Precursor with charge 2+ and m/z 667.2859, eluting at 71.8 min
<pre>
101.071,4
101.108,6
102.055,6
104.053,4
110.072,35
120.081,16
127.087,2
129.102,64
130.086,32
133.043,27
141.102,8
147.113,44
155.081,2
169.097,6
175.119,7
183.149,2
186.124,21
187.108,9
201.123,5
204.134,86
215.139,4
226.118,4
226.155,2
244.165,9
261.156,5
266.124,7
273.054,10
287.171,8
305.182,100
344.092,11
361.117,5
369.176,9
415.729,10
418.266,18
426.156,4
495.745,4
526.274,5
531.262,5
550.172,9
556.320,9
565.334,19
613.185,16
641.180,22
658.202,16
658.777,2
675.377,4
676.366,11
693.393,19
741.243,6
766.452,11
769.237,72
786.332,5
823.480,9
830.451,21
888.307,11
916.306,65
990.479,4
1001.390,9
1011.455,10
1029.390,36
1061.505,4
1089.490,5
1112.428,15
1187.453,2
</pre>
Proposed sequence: C[+39.9949]EAC[+57.0215]HQFITGK (0.75); else something else (0.25)
Fragment matches: y3+ at 305.182, y2+ at 204.134, b6+ at 769.237, b7+ at 916.306, y1-H2O+ at 129.102, y1+ at 147.113, b8+ at 1029.390, Imm-H at 110.072, y1-NH3+ at 130.086, Imm-C(cam) at 133.043, b5+ at 641.180, y2-H2O+ at 186.124, y7+ at 830.451, y6+ at 693.393, y5+ at 565.334, y4+ at 418.266, a5+ at 613.185, Imm-F at 120.081, b9-H2O+ at 1112.428, b3+ at 344.092, y6-NH3+ at 676.366, a7+ at 888.307, b2+ at 273.054, y7++ at 415.729, a8+ at 1001.390, y2-NH3+ at 187.108, y3-H2O+ at 287.171, int. HQ at 266.124, Imm-K at 101.108, a6+ at 741.243, Imm-E at 102.055, int. EAC[+57.0215] at 361.117, y9++ at 531.262, int. HQFI at 526.274, int. IT at 215.139, y8+ at 990.479, int. C[+57.0215]HQ at 426.156, Imm-Q at 101.071, y6-H2O+ at 675.377, y8++ at 495.745, b10+ at 1187.453, parent-NH3++ at 658.777

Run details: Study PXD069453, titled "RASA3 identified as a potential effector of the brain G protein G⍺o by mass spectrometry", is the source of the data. Species of origin: Mus musculus. Experimental condition: material: whole brain lysate immunoprecipitate; treatment: anti-Gαo IP, GDP; dose: 100 µM nucleotide; extract: gel plug in-gel tryptic digest. Proteins were proteolysed with trypsin. Data were collected on Q Exactive Plus.